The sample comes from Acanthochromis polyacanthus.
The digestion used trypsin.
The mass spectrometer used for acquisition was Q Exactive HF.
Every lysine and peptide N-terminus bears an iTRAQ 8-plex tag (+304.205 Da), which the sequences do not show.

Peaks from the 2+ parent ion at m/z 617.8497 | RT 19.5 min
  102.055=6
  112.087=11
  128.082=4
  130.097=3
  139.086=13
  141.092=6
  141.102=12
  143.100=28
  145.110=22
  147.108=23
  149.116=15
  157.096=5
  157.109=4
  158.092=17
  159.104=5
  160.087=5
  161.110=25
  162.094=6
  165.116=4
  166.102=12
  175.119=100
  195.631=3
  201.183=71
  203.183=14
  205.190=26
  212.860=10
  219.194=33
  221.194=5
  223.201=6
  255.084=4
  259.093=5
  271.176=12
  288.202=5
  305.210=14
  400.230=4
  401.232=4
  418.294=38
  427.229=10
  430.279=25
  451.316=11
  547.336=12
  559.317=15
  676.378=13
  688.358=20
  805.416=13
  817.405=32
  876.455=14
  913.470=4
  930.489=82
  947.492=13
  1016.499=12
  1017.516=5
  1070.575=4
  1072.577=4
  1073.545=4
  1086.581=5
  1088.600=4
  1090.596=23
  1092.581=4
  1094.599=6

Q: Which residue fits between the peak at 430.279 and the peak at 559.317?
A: Observed difference: 129.038. Matching residue: glutamate (E). Residue mass: 129.043.

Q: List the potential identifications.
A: LEEEAALR
Probability correct: 99%
Could also be: n/a

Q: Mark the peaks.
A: imm E (102.055), imm R-NH3 (112.087), y1-H2O (157.109), y1-NH3 (158.092), y1 (175.119), y2-NH3 (271.176), y2 (288.202), whole tag (305.210), b1 (418.294), y4 (430.279), b2 (547.336), y5 (559.317), b3 (676.378), y6 (688.358), b4 (805.416), y7 (817.405), b5 (876.455), b6 (947.492)

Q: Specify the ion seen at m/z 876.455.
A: The peak at m/z 876.455 belongs to b5, i.e. the first 5 residues (LEEEA), charge 1+.